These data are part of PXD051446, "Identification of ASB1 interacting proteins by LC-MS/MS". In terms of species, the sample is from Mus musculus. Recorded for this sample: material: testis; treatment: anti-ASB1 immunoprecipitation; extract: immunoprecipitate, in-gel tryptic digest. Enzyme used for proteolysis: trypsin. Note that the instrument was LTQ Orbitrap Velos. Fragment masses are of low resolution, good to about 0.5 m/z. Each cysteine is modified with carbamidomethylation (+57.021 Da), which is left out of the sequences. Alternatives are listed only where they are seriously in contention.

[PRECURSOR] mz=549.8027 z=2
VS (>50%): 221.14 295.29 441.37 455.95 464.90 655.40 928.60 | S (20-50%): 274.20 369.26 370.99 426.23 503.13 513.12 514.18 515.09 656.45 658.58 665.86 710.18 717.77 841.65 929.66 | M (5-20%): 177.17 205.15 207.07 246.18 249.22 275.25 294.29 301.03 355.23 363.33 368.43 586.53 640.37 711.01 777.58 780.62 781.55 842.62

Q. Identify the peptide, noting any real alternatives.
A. GLSWITFFK (0.99)

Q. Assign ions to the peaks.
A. y7²⁺ 464.90 | y7 928.60 | y5 655.40 | y3 441.37 | b4-H2O 426.23 | y7 iso1 929.66 | y6 841.65 | b6 658.58 | y5 iso1 656.45 | b6-H2O 640.37 | y2 294.29 | y6 iso1 842.62 | a7 777.58

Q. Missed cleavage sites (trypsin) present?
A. Zero missed sites.

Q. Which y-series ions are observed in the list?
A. y2, y3, y5, y6 and y7.

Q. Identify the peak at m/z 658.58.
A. The ion observed at m/z 658.58 is b6. It represents the first 6 residues (GLSWIT), charge 1+.

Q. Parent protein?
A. Spermatogenesis associated 31 subfamily D, member 1B (Spata31d1b, E9QA57), residues 648 to 656.